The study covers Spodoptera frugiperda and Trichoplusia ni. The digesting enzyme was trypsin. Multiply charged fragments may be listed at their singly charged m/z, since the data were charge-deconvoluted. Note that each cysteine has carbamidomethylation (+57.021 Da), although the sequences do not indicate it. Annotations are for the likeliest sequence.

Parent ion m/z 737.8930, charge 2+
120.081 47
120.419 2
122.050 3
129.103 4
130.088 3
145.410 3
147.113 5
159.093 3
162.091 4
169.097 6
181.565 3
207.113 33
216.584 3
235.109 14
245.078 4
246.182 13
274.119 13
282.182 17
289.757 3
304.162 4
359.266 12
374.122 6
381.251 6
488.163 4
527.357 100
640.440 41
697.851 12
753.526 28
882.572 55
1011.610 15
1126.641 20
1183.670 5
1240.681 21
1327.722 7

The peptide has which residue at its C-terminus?
Lysine, K.

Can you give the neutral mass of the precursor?
Take the m/z, subtract 1.00728, multiply what remains by 2, and you get 1473.771 Da.

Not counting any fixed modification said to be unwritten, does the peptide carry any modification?
Modified: yes (deamidation on N5).

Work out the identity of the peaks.
147.113 y1, 246.182 y2, 359.266 y3, 527.357 y5, 640.440 y6, 753.526 y7, 882.572 y8, 1011.610 y9, 1126.641 y10, 1183.670 y11, 1240.681 y12, 1327.722 y13, 235.109 b2, 129.103 y1-H2O, 130.088 y1-NH3, 274.119 b3-H2O, 207.113 a2, 169.097 internal PA, 245.078 internal N[+0.9840]E, 282.182 internal LPA, 374.122 internal N[+0.9840]EE, 381.251 internal PALV, 120.081 imm F

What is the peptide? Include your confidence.
FSGGN[+0.9840]EEILPALVK
Assignment confidence: firm

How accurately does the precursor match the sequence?
Using the theoretical m/z of 737.8930, one obtains an error of 0.0 ppm.

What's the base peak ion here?
mz=527.357; ion=y5; description=the last 5 residues (PALVK), charge 1+